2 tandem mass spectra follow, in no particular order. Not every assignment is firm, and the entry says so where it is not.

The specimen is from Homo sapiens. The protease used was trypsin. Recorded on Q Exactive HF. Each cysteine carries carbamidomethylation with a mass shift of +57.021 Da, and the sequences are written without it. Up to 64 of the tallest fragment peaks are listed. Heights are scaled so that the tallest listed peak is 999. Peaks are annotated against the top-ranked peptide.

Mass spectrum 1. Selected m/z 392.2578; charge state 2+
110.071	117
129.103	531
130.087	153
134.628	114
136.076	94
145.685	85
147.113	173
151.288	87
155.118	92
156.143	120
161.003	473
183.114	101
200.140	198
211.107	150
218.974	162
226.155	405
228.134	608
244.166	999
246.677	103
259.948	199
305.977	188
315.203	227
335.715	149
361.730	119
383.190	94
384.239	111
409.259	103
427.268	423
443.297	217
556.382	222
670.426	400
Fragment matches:
y1+ +K 147.113
y2+ +P 244.166
y3+ +A 315.203
y4+ +K 443.297
y5+ +I 556.382
y6+ +N 670.426
y6++ 335.715
b2+ +LN 228.134
y1-H2O+ 129.103
y1-NH3+ 130.087
b2-NH3+ 211.107
b4-H2O++ 226.155
a2+ 200.140
NIKA internal 427.268
Suggested sequence: LNIKAPK
Assignment confidence: 0.35
Close rivals: LNLKAPK (0.30); INIKAPK (0.30)
Leucine and isoleucine cannot be told apart here.
Observed mass: 782.501 Da

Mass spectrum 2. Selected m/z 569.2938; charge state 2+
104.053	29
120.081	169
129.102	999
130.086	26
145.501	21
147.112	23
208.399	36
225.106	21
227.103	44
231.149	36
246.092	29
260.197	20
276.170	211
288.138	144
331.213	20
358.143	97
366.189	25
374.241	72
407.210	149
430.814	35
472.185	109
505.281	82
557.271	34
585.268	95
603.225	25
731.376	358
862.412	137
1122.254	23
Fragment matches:
y1+ +K 147.112
y2+ +I 260.197
y3+ +N 374.241
y4+ +M 505.281
y6+ +PE 731.376
y6++ 366.189
y7+ +M 862.412
b2+ +FK 276.170
b3+ +M 407.210
y1-H2O+ 129.102
y1-NH3+ 130.086
PE internal 227.103
MN internal 246.092
MPE internal 358.143
PEMN internal 472.185
PEMNI internal 585.268
imm. M 104.053
imm. F 120.081
Suggested sequence: FKMPEMNIK
Assignment confidence: 0.99
Close rivals: none found
Intensity explained: 87%; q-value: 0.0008; Observed mass: 1136.573 Da